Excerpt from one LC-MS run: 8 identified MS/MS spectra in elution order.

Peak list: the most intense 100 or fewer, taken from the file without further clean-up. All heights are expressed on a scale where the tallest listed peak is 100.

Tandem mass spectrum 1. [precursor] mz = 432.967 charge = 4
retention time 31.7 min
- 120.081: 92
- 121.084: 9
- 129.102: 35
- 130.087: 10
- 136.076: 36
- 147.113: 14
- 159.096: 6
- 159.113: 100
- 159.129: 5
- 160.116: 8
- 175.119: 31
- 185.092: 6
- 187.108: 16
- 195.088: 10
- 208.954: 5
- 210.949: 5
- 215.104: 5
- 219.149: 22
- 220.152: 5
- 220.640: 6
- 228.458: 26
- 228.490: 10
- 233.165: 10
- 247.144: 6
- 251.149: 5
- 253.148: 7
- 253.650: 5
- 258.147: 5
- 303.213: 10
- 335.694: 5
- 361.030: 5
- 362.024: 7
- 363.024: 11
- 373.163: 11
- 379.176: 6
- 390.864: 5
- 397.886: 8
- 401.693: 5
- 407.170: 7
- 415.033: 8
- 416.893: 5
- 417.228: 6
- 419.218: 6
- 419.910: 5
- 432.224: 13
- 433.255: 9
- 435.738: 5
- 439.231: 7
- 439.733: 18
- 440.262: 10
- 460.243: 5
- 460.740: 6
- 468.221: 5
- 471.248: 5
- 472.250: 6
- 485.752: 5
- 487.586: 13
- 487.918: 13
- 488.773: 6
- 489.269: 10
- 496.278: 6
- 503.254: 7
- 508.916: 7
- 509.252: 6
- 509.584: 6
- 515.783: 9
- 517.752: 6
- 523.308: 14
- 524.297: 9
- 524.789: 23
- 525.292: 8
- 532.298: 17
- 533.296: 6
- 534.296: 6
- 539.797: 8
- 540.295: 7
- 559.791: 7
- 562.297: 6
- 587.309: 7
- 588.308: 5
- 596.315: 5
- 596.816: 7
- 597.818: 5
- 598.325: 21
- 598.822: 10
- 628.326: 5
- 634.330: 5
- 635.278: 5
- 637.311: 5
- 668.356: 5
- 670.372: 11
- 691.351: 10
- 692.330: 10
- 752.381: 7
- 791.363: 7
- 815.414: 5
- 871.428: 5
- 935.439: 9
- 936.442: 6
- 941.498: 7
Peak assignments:
immonium F: 120.081
immonium F isotope: 121.084
a2: 159.113
a2 isotope: 160.116
y1: 175.119
b2: 187.108
y3++: 220.640
y2: 303.213
y6++: 417.228
y10+++: 419.218
y8-CH4SO++: 471.248
y8++: 503.254
y4-CH4SO: 523.308
y9++: 559.791
y4: 587.309
y4 isotope: 588.308
y10++: 628.326
y8-CH4SO: 941.498
Peptide call: SVETGHLDGVFM[+15.9949]HKR (prob. 0.99)
Monoisotopic mass: 1727.8413 Da

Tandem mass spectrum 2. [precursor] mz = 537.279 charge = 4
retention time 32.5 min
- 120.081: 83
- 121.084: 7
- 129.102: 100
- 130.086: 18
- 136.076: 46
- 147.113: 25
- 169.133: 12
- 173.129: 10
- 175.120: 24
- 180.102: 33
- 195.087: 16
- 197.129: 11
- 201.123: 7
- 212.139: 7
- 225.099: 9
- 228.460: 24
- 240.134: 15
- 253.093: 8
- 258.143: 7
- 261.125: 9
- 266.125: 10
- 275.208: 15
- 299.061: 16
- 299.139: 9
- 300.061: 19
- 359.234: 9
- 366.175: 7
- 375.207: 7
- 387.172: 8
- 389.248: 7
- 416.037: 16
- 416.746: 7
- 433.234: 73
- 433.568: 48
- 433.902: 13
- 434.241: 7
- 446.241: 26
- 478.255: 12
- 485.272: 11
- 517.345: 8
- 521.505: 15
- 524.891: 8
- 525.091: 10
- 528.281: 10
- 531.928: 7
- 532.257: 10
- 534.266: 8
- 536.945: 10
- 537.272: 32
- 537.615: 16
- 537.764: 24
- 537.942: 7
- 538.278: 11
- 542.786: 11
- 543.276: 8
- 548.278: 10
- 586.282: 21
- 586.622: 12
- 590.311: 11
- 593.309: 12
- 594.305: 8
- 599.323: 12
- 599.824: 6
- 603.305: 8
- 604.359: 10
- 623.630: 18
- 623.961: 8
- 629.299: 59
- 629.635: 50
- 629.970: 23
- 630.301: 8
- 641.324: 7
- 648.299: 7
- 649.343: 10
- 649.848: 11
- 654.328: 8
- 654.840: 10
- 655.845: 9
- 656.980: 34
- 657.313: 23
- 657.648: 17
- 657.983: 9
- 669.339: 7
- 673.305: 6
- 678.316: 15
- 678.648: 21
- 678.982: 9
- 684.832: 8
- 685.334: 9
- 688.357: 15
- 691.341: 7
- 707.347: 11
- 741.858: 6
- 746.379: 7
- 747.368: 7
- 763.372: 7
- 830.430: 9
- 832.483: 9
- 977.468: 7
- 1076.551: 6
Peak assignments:
immonium F: 120.081
immonium F isotope: 121.084
y1-H2O: 129.102
y1-NH3: 130.086
y1: 147.113
b2-CH4SO: 212.139
y2: 275.208
internal IDH: 366.175
b3: 375.207
y7++: 416.746
b4: 446.241
y8++: 485.272
y9-NH3++: 534.266
y9++: 542.786
y10-H2O++: 590.311
b5: 593.309
y10++: 599.323
y10++ isotope: 599.824
y5: 604.359
y11-NH3++: 654.840
b6: 707.347
b13-NH3++: 763.372
y7: 832.483
Peptide call: KM[+15.9949]VAFNNQIDHEVTVEKK (prob. 0.99)
Monoisotopic mass: 2145.0888 Da | Source protein: Midasin (MDN1, Q9NU22) | Residues: 1919-1936

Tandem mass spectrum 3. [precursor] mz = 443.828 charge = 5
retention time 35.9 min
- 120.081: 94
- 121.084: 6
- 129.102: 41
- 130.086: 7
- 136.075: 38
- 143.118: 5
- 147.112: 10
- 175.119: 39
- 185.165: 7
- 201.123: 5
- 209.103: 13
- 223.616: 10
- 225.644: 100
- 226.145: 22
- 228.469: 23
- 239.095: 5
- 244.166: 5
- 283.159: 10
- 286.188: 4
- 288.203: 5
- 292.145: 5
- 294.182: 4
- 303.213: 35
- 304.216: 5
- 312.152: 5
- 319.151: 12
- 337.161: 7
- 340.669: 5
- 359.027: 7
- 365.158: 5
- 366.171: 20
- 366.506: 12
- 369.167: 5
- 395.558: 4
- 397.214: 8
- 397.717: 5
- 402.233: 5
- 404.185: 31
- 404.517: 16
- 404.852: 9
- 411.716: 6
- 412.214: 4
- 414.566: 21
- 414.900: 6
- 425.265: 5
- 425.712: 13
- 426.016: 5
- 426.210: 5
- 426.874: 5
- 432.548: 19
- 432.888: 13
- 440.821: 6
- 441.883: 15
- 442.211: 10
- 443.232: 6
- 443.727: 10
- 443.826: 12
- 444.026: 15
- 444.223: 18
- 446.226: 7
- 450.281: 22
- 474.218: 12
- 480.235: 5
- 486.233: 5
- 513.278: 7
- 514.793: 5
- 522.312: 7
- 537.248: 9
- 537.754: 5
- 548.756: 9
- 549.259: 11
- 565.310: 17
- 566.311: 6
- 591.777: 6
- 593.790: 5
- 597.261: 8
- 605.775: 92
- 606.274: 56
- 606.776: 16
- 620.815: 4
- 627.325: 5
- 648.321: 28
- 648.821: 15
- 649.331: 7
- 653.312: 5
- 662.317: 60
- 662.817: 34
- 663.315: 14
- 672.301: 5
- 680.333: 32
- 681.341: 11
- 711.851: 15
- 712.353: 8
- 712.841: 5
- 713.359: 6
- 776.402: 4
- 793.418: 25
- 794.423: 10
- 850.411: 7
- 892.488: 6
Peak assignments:
immonium F: 120.081
immonium F isotope: 121.084
y1: 175.119
b2: 209.103
y3++: 225.644
y3++ isotope: 226.145
y4++: 283.159
y2-NH3: 286.188
y2: 303.213
y2 isotope: 304.216
b3-H2O: 319.151
b3: 337.161
y5++: 340.669
b9+++: 366.171
b9+++ isotope: 366.506
y6++: 397.214
y6++ isotope: 397.717
b10+++: 404.185
b10+++ isotope: 404.517
b10+++ 2nd isotope: 404.852
b11+++: 441.883
parent^5: 443.826
parent^5 isotope: 444.026
parent^5 2nd isotope: 444.223
a4: 446.226
y3: 450.281
b4: 474.218
internal DRVD: 486.233
b9++: 548.756
b9++ isotope: 549.259
y4: 565.310
y4 isotope: 566.311
b10-NH3++: 597.261
b10++: 605.775
b10++ isotope: 606.274
b10++ 2nd isotope: 606.776
b11-H2O++: 653.312
b11++: 662.317
b11++ isotope: 662.817
b11++ 2nd isotope: 663.315
y5: 680.333
y5 isotope: 681.341
b12++: 711.851
b12++ isotope: 712.353
y6: 793.418
y6 isotope: 794.423
y7: 892.488
Peptide call: HAQHHDRVDNLVLDDFKR (prob. 0.99)
Monoisotopic mass: 2214.1042 Da | Source protein: Zinc finger protein castor homolog 1 (CASZ1, Q86V15) | Residues: 1477-1494

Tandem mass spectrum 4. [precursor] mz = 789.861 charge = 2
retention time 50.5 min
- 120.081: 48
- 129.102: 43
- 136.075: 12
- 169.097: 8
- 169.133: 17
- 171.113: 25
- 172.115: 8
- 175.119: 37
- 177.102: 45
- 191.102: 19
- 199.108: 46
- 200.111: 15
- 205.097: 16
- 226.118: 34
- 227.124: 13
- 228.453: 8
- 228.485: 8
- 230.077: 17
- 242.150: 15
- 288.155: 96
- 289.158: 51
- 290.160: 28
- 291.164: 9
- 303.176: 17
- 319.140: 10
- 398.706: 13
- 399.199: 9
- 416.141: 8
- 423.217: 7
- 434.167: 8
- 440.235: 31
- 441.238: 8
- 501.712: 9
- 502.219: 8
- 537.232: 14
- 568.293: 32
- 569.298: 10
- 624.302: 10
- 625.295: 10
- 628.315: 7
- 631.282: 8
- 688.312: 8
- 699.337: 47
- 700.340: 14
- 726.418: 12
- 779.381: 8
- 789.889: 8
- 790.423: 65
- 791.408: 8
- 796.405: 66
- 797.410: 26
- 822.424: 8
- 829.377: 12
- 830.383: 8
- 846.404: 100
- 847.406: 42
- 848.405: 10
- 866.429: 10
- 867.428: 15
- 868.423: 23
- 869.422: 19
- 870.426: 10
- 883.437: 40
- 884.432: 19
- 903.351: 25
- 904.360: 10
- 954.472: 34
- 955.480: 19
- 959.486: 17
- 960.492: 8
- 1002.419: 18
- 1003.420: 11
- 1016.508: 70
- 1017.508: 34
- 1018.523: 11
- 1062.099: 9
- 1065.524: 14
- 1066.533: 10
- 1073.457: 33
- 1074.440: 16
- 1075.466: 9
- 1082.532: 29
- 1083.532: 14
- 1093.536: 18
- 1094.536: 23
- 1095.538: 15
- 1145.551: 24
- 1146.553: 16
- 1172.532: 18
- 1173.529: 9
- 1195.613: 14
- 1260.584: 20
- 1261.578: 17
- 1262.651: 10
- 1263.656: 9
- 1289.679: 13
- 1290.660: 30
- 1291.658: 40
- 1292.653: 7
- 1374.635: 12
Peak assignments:
immonium F: 120.081
y1: 175.119
a2: 177.102
b2: 205.097
y2: 303.176
b3: 319.140
internal NDEG: 416.141
b4: 434.167
y3: 440.235
y3 isotope: 441.238
y4: 568.293
y4 isotope: 569.298
y5: 699.337
y5 isotope: 700.340
y6-NH3: 829.377
y6-NH3 isotope: 830.383
y6: 846.404
y6 isotope: 847.406
y6 2nd isotope: 848.405
y7: 959.486
y7 isotope: 960.492
y8: 1016.508
y8 isotope: 1017.508
y9: 1145.551
y9 isotope: 1146.553
y10: 1260.584
y10 isotope: 1261.578
y11: 1374.635
Peptide call: GFNDEGIFMQHQR (prob. 0.99)
Monoisotopic mass: 1577.7045 Da | Source protein: Zinc finger protein 629 (ZNF629, Q9UEG4) | Residues: 577-589

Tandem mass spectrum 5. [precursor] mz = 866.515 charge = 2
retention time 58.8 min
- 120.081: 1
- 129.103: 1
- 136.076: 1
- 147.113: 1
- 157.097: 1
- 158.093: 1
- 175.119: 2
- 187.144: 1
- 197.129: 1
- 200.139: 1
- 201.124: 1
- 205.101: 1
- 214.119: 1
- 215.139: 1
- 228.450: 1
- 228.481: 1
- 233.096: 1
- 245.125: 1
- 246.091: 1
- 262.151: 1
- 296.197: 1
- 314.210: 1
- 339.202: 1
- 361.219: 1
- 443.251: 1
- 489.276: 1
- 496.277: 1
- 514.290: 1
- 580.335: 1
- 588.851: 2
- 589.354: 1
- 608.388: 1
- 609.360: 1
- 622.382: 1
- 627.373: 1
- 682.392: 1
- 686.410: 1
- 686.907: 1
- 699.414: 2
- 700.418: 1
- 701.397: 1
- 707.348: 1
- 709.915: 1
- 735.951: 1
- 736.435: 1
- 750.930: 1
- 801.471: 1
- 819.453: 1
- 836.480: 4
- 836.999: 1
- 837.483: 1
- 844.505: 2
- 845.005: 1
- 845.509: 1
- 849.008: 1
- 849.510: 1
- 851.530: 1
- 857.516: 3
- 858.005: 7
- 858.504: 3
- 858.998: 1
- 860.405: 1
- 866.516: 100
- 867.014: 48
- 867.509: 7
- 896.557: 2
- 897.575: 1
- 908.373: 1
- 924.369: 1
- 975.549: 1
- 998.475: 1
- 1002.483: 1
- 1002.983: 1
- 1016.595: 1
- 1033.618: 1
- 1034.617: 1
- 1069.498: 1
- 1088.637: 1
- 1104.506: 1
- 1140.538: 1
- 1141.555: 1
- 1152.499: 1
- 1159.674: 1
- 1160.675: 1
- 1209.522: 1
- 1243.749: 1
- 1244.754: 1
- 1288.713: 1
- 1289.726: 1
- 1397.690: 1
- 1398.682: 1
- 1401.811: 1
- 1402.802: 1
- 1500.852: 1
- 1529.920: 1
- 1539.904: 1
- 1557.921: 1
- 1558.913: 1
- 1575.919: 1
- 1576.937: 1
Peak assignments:
y1-NH3: 158.093
y1: 175.119
a2: 187.144
b2-H2O: 197.129
internal TV: 201.124
b2: 215.139
y2-NH3: 245.125
y2: 262.151
b3-H2O: 296.197
b3: 314.210
internal PIQ: 339.202
y3: 361.219
internal TVLE: 443.251
y4: 489.276
y10-NH3++: 580.335
y10++: 588.851
y10++ isotope: 589.354
b6-H2O: 609.360
b11++: 622.382
b6: 627.373
y6-NH3: 682.392
b12++: 686.410
b12++ isotope: 686.907
y6: 699.414
y6 isotope: 700.418
y12-NH3++: 701.397
y12++: 709.915
b13++: 735.951
y13-NH3++: 750.930
y14-NH3++: 801.471
y7-NH3: 819.453
y7: 836.480
y7 isotope: 837.483
parent-H2O++: 857.516
parent-NH3++: 858.005
parent-NH3++ isotope: 858.504
parent-NH3++ 2nd isotope: 858.998
parent++: 866.516
parent++ isotope: 867.014
parent++ 2nd isotope: 867.509
b8: 896.557
y8-NH3: 975.549
b9-NH3: 1016.595
b9: 1033.618
b9 isotope: 1034.617
y9-NH3: 1088.637
y10-NH3: 1159.674
y10-NH3 isotope: 1160.675
b11: 1243.749
b11 isotope: 1244.754
y11-NH3: 1288.713
y11-NH3 isotope: 1289.726
y12-NH3: 1401.811
y12-NH3 isotope: 1402.802
y13-NH3: 1500.852
a14: 1529.920
b14-H2O: 1539.904
b14: 1557.921
b14 isotope: 1558.913
Peptide call: ITVLEALRHPIQVSR (prob. 0.99)
Monoisotopic mass: 1731.0155 Da
Further peaks fit a co-eluting peptide: TMVNISDQTMHSIPTSPSHGSIAAYQGYSPQR (4+), giving b2 233.096, y6 707.348, y8 998.475, y10 1140.538, y13 1397.690

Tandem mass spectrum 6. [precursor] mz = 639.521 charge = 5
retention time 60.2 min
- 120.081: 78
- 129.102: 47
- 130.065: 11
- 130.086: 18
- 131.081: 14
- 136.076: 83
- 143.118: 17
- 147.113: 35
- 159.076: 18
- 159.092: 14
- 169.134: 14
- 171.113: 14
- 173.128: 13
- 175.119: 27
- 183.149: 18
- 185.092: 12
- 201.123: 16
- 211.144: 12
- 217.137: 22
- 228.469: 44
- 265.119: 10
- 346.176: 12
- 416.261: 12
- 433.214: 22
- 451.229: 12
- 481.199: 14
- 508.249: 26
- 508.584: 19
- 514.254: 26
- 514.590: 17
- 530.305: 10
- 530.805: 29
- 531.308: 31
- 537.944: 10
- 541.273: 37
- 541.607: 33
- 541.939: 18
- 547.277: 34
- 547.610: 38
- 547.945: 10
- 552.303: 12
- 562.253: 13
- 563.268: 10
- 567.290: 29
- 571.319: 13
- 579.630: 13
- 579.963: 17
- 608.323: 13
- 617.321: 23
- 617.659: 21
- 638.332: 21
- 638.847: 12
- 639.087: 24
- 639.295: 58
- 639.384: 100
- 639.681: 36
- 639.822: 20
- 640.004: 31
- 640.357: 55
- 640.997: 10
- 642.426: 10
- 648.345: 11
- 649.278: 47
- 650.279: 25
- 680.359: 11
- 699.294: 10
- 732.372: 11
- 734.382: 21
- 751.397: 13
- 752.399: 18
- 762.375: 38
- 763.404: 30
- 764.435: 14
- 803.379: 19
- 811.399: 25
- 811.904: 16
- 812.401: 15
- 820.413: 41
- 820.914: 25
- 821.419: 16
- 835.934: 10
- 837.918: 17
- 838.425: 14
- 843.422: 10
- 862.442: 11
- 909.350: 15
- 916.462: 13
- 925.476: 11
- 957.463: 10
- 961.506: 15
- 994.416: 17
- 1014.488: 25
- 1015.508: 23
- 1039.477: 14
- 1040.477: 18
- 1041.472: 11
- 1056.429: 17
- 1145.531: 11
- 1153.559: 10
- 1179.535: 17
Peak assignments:
immonium F: 120.081
y1-H2O: 129.102
y1-NH3: 130.086
immonium Y: 136.076
y1: 147.113
b13+++: 514.254
b13+++ isotope: 514.590
b14+++: 547.277
b14+++ isotope: 547.610
b14+++ 2nd isotope: 547.945
y4: 552.303
b15+++: 579.630
b15+++ isotope: 579.963
b16+++: 617.321
b16+++ isotope: 617.659
y5: 680.359
b14-H2O++: 811.399
b14-H2O++ isotope: 811.904
b14-H2O++ 2nd isotope: 812.401
b14++: 820.413
b14++ isotope: 820.914
b14++ 2nd isotope: 821.419
y6: 843.422
b16++: 925.476
y7: 957.463
y8: 1014.488
y9: 1145.531
Peptide call: RFLKGQDEDQVHSVPIAQMGNYQEYLK (prob. 0.90)
Monoisotopic mass: 3192.5662 Da | Source protein: Integrator complex subunit 6 (INTS6, Q9UL03) | Residues: 569-595

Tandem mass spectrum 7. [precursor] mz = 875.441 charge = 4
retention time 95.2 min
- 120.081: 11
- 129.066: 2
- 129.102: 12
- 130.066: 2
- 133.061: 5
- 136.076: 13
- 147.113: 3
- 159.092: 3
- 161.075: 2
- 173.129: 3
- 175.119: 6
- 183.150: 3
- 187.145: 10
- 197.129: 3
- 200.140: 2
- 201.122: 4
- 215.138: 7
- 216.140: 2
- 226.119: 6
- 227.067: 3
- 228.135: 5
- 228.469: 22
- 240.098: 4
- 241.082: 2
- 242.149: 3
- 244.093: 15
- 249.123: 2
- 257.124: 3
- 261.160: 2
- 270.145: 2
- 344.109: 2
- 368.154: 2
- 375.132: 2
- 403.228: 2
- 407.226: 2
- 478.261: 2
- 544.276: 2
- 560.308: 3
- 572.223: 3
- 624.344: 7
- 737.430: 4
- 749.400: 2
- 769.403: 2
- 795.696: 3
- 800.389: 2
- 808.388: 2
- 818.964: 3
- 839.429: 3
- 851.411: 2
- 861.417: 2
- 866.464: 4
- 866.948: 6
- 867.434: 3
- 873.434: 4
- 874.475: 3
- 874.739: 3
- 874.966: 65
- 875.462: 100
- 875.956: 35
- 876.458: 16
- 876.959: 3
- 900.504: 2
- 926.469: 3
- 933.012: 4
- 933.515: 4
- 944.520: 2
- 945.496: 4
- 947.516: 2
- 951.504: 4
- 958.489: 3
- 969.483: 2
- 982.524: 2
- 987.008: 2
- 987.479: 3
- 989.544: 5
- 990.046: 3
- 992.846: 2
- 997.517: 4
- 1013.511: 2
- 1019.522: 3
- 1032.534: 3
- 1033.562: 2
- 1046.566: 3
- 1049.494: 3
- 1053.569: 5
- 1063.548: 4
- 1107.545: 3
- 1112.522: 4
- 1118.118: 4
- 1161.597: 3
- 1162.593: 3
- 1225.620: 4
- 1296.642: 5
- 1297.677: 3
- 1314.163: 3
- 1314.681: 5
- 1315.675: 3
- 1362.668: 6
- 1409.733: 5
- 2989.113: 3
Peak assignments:
y1-H2O: 129.102
immonium Y: 136.076
y1: 147.113
b2-NH3: 227.067
b2: 244.093
b3: 375.132
y5: 624.344
y6: 737.430
y14++: 818.964
y7: 866.464
y16++: 933.012
y16++ isotope: 933.515
y17++: 989.544
y17++ isotope: 990.046
y8: 997.517
y18++: 1053.569
y9: 1112.522
y19++: 1118.118
y10: 1225.620
y11: 1296.642
y22++: 1314.163
y12: 1409.733
Peptide call: DQMQQQLNDYEQLLDVKLALDMEISAYRK (prob. 0.90)
Monoisotopic mass: 3497.7171 Da | Source protein: Lamin-B1 (LMNB1, P20700) | Residues: 351-379

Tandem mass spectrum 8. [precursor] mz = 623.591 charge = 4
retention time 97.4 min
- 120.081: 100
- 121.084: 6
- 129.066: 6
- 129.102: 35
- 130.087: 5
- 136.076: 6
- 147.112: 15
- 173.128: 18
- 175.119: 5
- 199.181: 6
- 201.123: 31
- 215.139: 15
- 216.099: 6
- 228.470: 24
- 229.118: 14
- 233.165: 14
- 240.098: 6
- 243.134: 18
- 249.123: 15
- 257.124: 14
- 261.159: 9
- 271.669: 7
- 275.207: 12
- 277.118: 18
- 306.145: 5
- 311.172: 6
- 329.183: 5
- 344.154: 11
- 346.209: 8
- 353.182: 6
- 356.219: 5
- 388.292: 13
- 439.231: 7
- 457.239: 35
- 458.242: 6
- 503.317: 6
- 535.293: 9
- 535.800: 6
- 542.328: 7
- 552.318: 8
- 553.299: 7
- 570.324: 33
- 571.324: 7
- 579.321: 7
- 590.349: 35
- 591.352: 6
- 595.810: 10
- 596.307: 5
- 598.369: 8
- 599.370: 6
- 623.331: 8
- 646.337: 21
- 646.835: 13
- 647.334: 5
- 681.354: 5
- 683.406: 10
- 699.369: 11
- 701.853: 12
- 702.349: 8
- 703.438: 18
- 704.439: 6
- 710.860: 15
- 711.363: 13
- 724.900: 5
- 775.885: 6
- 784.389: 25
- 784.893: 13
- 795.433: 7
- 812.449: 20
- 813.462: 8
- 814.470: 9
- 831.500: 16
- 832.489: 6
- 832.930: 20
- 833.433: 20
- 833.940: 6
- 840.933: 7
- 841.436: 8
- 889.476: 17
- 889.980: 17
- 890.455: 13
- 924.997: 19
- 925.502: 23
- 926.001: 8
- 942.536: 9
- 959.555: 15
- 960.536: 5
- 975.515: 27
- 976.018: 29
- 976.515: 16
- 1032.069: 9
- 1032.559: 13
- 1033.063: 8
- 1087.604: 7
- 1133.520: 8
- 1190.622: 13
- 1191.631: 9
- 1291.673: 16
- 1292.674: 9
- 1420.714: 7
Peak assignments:
immonium Y: 136.076
y1: 175.119
a2: 201.123
b2: 229.118
b5: 542.328
y4: 579.321
y11++: 724.900
y13++: 832.930
y13++ isotope: 833.433
y13++ 2nd isotope: 833.940
y14++: 889.476
y14++ isotope: 889.980
y15++: 924.997
y15++ isotope: 925.502
y15++ 2nd isotope: 926.001
y16++: 975.515
y16++ isotope: 976.018
y16++ 2nd isotope: 976.515
y17++: 1032.069
Peptide call: VESLLTAISEVRKEIEDLQYR (prob. 0.99)
Monoisotopic mass: 2490.3330 Da | Source protein: RPA-related protein RADX (RADX, Q6NSI4) | Residues: 525-545
Further peaks fit a co-eluting peptide: LSQQILELFETCQQQISDLKK (4+), giving y1 147.112, y2 275.207, b3 329.183, y3 388.292, b4 457.239, y4 503.317, b5 570.324, y5 590.349, b6 683.406, y6 703.438, b7 812.449, y8 959.555, y9 1087.604, y10 1190.622, y11 1291.673, y12 1420.714

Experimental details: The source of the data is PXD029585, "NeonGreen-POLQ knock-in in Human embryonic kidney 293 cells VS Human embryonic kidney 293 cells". Organism(s): Homo sapiens. Pull-down of endogenously NeonGreen-tagged DNA polymerase theta (Polθ) from nuclear extracts of HEK-293T knock-in cells to identify its binding partners, compared with the same beads incubated in extracts of untagged parental HEK cells. The study addresses how Polθ repairs DNA double-strand breaks in mitosis and interacts with homologous recombination proteins; three independent experiments were analysed. The sample: strain: HEK-293T; material: nuclear extract; extract: mNeonGreen-Trap immunoprecipitation. Cleaved with trypsin. Spectra were recorded on Orbitrap Exploris 480 using HCD fragmentation.